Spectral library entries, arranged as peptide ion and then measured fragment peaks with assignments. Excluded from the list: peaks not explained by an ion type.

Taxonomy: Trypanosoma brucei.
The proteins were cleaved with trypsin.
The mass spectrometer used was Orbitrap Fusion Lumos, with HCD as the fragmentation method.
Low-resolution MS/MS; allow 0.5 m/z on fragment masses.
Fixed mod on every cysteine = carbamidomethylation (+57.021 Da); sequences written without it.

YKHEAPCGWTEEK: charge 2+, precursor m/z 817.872
(147.11,23%) (y1)
(258.16,27%) (y2-H2O)
(274.24,13%) (b2-H2O)
(276.20,27%) (y2)
(292.28,20%) (b2)
(387.26,17%) (y3-H2O)
(405.26,12%) (y3)
(411.30,26%) (b3-H2O)
(429.28,15%) (b3)
(506.32,26%) (y4)
(558.29,21%) (b4)
(629.41,29%) (b5)
(672.57,74%) (y11++)
(749.44,17%) (y6)
(1006.52,100%) (y8)
(1007.52,42%) (y8 isotope)
(1077.50,68%) (y9)
(1078.48,33%) (y9 isotope)
(1206.62,43%) (y10)
(1207.63,22%) (y10 isotope)
(1343.65,26%) (y11)
(1344.65,14%) (y11 isotope)
Conf.: confident

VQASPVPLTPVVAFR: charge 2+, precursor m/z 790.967
(175.21,7%) (y1)
(200.20,9%) (a2)
(211.19,16%) (b2-NH3)
(228.20,49%) (b2)
(299.24,24%) (b3)
(368.29,7%) (b4-H2O)
(369.23,15%) (b4-NH3)
(386.24,10%) (b4)
(393.31,5%) (y3)
(491.52,6%) (y9-H2O++)
(500.30,7%) (y9++)
(688.52,21%) (y6)
(689.45,7%) (y6 isotope)
(999.71,100%) (y9)
(1000.69,45%) (y9 isotope)
(1098.76,8%) (y10)
(1195.82,81%) (y11)
(1196.77,47%) (y11 isotope)
(1282.88,20%) (y12)
(1283.84,12%) (y12 isotope)
(1353.88,34%) (y13)
(1354.87,20%) (y13 isotope)
Conf.: confident